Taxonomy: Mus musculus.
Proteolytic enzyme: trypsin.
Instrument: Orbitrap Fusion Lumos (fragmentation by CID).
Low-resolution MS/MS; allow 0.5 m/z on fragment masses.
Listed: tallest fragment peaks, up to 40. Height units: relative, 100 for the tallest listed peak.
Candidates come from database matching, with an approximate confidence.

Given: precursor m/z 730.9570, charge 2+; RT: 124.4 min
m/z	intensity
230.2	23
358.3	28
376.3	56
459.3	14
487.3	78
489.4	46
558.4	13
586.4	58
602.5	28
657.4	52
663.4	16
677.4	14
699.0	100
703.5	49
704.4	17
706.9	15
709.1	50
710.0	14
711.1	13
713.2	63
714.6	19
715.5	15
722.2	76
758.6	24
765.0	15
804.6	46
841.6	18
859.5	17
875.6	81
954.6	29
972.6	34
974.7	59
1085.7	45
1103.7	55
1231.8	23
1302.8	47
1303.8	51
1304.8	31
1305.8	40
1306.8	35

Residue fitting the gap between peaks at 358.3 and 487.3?
The gap equals 129.0 and corresponds to glutamate (E), which has a residue mass of 129.0.

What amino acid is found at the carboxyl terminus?
Lysine, written K.

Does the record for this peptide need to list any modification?
Yes. To be listed: a TMT 6/10/11-plex tag on the N-terminus and a TMT 6/10/11-plex tag on K9.

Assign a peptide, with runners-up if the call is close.
(tmt)-QEVATTLLK(tmt)
Confidence: firm
Competing matches: nothing close

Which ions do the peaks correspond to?
y6: 875.6
b2: 487.3
prec-H2O++: 722.2
y7: 974.7
b3: 586.4
y1: 376.3
y8: 1103.7
b4: 657.4
y4: 703.5
y5: 804.6
y2: 489.4
b8: 1085.7
b7: 972.6
b7-H2O: 954.6
y3: 602.5
b1: 358.3
b5: 758.6
b6-H2O: 841.6
b6: 859.5
y4 13C: 704.4
a2: 459.3
a3: 558.4

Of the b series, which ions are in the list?
b1, b2, b3, b4, b5, b6, b7 and b8.

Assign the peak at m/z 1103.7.
You are looking at y8 at m/z 1103.7, which corresponds to the last 8 residues (EVATTLLK), charge 1+.